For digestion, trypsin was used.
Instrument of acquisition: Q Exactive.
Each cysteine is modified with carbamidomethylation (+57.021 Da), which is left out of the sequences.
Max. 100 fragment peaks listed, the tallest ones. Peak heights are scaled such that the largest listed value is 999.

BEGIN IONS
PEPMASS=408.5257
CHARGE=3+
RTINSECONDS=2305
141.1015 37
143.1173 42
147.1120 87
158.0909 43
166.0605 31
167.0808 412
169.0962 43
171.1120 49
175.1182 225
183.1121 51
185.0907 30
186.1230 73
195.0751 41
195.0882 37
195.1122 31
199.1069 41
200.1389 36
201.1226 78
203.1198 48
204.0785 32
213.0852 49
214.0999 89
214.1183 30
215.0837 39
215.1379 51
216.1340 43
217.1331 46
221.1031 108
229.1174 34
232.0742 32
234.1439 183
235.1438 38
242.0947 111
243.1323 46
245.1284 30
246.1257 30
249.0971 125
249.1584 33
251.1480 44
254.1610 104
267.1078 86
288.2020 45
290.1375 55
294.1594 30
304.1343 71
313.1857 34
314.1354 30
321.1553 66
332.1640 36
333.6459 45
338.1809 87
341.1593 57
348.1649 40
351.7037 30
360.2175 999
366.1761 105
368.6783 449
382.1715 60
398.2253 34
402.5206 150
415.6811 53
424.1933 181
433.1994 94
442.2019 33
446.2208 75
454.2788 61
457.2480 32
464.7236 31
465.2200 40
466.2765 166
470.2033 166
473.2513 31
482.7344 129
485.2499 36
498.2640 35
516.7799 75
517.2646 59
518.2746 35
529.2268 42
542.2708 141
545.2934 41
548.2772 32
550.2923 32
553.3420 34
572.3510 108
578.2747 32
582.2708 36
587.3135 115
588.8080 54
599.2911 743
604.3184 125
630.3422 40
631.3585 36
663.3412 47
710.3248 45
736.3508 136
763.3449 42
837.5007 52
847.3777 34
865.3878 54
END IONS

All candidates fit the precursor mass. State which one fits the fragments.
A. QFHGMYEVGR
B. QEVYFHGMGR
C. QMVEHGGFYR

Option C. Match counts for b and y ions: 1 for A, 1 for B and 10 for C.

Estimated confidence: 99%
Identified fragments: y1-NH3 = 158.0909, y1 = 175.1182, b2-H2O = 242.0947, b5-H2O 2+ = 304.1343, y2-NH3 = 321.1553, y2 = 338.1809, b3-H2O = 341.1593, int(VEH-H2O) = 348.1649, int(VEH) = 366.1761, y6 2+ = 368.6783, prec-H2O 3+ = 402.5206, y7-H2O 2+ = 424.1933, y7 2+ = 433.1994, b4-H2O = 470.2033, y8 2+ = 482.7344, y3 = 485.2499, y4 = 542.2708, y5-NH3 = 582.2708, y5 = 599.2911, y6 = 736.3508, y7-H2O = 847.3777, y7 = 865.3878